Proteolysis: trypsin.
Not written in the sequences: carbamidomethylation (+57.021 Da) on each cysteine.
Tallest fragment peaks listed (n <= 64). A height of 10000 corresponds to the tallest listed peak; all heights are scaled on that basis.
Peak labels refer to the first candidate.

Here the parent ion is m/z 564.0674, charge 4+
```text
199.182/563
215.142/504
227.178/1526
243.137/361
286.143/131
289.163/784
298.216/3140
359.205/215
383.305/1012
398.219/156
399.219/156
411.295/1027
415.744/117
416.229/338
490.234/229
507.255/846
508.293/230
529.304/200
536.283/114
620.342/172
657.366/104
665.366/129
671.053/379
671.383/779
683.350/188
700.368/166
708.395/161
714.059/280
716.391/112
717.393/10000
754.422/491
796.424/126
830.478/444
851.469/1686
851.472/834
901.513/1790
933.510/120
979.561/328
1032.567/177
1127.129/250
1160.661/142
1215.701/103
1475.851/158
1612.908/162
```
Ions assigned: y4 416.229, y5 529.304, y6 657.366, y7 754.422, y8 851.472, y9 979.561, y11 1215.701, y13 1475.851, y14 1612.908, y18 3+ 671.053, y19 3+ 714.059, b2 243.137, y4-H2O 398.219, a2 215.142, prec 2+ 1127.129, y18 3+ M+1 671.383
Proposed sequence: IEGLDIHFIHVKPPQLPSGR
Confidence: 0.90
Lower-ranked matches: -
Elemental formula: C104H165N29O27
Intensity explained: 18%
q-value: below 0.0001
Residues the ladder does not order: G3-I6, F8-I9, H10-V11, P17-R20